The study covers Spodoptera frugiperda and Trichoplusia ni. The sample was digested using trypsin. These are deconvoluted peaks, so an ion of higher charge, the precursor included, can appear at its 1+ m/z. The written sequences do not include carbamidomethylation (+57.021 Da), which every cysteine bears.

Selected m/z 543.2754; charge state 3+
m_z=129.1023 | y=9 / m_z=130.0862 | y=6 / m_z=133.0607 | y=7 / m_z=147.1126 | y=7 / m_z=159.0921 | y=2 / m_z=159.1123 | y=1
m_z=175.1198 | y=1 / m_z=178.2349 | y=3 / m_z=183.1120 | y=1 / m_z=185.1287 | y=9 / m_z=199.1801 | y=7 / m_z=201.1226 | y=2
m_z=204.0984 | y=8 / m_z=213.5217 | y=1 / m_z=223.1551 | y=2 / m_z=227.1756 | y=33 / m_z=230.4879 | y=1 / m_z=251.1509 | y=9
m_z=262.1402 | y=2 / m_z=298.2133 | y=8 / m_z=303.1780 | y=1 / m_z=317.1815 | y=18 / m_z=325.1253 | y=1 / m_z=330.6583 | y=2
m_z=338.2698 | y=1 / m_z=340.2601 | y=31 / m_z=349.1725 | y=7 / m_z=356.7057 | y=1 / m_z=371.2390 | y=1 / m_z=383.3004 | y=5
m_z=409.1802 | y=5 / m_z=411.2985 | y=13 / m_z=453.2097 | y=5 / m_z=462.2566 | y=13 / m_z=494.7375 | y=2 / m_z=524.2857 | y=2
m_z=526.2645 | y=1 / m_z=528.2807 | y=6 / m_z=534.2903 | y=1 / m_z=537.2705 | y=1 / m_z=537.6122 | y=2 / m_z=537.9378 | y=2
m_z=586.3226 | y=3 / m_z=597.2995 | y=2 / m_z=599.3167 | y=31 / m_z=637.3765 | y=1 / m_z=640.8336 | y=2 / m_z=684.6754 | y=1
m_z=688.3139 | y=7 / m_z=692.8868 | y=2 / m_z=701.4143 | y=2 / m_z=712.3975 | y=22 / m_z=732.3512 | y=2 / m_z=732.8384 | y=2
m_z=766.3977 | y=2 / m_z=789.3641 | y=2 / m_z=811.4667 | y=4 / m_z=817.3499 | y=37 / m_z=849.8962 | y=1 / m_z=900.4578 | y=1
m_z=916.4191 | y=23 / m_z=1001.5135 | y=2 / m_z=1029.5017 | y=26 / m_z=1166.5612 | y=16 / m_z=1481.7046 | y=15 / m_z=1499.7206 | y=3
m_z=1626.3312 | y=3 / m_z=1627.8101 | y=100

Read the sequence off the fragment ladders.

Precursor m/z 543.2754, charge 3+, neutral mass 1626.804 Da.

Reading from the C-terminal end, the y series starts at water plus a proton (19.018):
y1 147.1126: +128.0948 = K
y2 262.1402: +115.0276 = D
y3 349.1725: +87.0323 = S
y4 462.2566: +113.0841 = L/I
y5 599.3167: +137.0601 = H
y6 712.3975: +113.0808 = L/I
y7 811.4667: +99.0692 = V
What is left from the last y ion to MH+: 816.34 = a gap that this step does not resolve

The b ladder begins at 1.007 (a proton) and is read from the N-terminus:
b ion 528.2807: +527.2734 = a gap that this step does not resolve
b ion 688.3139: +160.0332 = C(+57.02)
b ion 817.3499: +129.0360 = E
b ion 916.4191: +99.0692 = V
b ion 1029.5017: +113.0826 = L/I
b ion 1166.5612: +137.0595 = H
b ion 1481.7046: +315.1434 = a gap that this step does not resolve
Last b -> MH+ - H2O (whole peptide): 128.10 = K

The steps fix [527.2734]CEVLHLSDK, where a mass stands for residues that they leave open. L = Leu or Ile.

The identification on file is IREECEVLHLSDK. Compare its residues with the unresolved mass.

527.2734 = IREE (calculated 527.270)
Total: 1626.804 Da calculated, 1626.804 Da from the precursor.

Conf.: confident, 99%
Fragment matches:
1627.8101	parent
817.3499	b_6
599.3167	y_5
1029.5017	b_8
916.4191	b_7
712.3975	y_6
1166.5612	b_9
1481.7046	b_12
462.2566	y_4
129.1023	y_1-H2O
251.1509	int(LH)
349.1725	y_3
147.1126	y_1
688.3139	b_5
528.2807	b_4
130.0862	y_1-NH3
453.2097	int(HLSD)
409.1802	b_6(2+)
811.4667	y_7
1001.5135	a_8
223.1551	int(LH-CO)
732.8384	b_12-NH3(2+)
262.1402	y_2
732.3512	b_12-H2O(2+)
201.1226	int(LS)
537.2705	parent-H2O(3+)
356.7057	y_6(2+)
183.1120	int(LS-H2O)
371.2390	a_3